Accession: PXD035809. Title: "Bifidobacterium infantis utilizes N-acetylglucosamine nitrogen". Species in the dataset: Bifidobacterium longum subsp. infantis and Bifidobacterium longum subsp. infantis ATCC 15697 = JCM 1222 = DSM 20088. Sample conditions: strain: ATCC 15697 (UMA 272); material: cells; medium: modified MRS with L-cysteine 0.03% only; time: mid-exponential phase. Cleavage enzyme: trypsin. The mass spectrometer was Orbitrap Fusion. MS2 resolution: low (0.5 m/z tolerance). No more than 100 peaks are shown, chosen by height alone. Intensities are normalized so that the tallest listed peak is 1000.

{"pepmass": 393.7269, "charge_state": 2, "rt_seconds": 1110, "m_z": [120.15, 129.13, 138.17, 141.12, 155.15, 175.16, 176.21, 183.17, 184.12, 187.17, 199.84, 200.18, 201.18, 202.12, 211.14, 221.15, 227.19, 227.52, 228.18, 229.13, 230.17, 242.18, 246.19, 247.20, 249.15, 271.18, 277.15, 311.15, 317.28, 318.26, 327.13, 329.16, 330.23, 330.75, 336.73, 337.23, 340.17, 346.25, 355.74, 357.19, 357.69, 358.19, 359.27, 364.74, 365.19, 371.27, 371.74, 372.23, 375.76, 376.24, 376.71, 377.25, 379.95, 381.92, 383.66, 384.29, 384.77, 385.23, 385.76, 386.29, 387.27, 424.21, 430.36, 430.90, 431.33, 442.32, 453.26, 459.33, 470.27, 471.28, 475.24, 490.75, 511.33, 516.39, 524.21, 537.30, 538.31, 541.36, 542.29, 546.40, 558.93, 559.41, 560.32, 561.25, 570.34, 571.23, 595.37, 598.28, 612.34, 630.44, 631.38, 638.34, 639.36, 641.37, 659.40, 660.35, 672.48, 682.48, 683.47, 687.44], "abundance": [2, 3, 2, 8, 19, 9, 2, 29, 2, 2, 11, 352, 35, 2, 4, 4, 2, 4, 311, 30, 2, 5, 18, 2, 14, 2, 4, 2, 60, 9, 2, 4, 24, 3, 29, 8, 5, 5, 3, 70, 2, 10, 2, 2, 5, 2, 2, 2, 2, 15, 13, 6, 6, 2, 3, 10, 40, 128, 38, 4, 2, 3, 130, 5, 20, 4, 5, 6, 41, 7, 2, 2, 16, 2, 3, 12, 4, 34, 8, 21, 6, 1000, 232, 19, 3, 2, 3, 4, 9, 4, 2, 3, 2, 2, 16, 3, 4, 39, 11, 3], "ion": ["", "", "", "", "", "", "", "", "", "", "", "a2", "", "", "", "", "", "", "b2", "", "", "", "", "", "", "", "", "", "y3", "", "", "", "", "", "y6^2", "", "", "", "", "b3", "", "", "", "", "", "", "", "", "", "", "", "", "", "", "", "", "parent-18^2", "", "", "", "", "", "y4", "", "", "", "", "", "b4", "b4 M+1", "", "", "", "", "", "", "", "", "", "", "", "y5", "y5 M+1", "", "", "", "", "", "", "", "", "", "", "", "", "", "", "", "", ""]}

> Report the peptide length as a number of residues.
It contains 7 residues.

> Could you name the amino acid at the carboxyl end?
R (arginine).

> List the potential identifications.
NIEIAAR (prob. 99%)

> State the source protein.
Probable transcriptional regulatory protein Blon_1155/BLIJ_1182 (Blon_1155, B7GR15, Bifidobacterium longum), residues 31 to 37.

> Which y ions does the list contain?
y3, y4, y5 and y6.

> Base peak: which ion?
m/z 559.41 = y5; the last 5 residues (EIAAR), charge 1+.

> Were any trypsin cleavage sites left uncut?
Missed sites: 0.